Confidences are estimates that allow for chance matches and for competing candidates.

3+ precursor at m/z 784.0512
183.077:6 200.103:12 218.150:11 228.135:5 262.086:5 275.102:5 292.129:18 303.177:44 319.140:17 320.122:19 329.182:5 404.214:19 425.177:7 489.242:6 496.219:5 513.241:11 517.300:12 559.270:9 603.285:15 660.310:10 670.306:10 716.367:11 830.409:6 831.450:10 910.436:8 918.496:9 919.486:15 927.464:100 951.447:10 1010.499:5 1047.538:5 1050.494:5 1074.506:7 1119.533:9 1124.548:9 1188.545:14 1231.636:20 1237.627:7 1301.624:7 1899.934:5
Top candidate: N(deam)GFIQSLKDDPSQ(deam)STNVLGEAK
Conf.: 60%
Other possibilities: N(deam)GFIQSLKDDPSQSTN(deam)VLGEAK (confidence 10%); NGFIQ(deam)SLKDDPSQ(deam)STNVLGEAK (confidence 10%)
Source protein: Immunoglobulin G-binding protein A (spa, P38507); Location: 123-144; Organism: Staphylococcus aureus; Observed mass: 2349.132 Da
Annotation for the first candidate: 218.150 (y2); 292.129 (a3); 320.122 (b3); 329.182 (y3-H2O); 404.214 (y4); 517.300 (y5); 559.270 (y11-NH3^2+); 831.450 (y8); 918.496 (y9); 1047.538 (y10); 1119.533 (b10); 1231.636 (y12); 1899.934 (y18-H2O)

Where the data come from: The specimen is from Saccharomyces cerevisiae. The proteins had been digested by trypsin. The instrument was Q Exactive HF. Processing: isotope clusters collapsed and converted to charge 1; other peaks left as measured.